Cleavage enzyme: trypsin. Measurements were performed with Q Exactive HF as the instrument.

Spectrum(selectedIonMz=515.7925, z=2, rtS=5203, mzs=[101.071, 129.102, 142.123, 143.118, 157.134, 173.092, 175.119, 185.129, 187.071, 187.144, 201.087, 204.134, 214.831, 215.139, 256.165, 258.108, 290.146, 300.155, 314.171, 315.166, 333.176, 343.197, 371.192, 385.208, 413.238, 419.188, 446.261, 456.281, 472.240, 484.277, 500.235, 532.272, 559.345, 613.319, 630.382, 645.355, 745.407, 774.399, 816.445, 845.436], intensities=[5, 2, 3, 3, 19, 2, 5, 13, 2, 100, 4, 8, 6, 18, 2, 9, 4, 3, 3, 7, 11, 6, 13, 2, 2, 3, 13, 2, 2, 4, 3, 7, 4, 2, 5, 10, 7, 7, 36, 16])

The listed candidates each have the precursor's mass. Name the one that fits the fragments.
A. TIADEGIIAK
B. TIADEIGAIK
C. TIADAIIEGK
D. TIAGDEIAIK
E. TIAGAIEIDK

C
A count of matched b and y ions gives 4 for A, 4 for B, 9 for C, 4 for D and 4 for E.

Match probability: 99%
Identified fragments:
  204.13 y2
  333.18 y3
  446.26 y4
  559.35 y5
  630.38 y6
  745.41 y7
  816.45 y8
  215.14 b2
  472.24 b5
  129.10 y1-H2O
  315.17 y3-H2O
  187.14 a2
  157.13 internal-IA-CO
  185.13 internal-IA
  187.07 internal-AD
  258.11 internal-ADA
  300.16 internal-IAD
  371.19 internal-IADA
  413.24 internal-DAII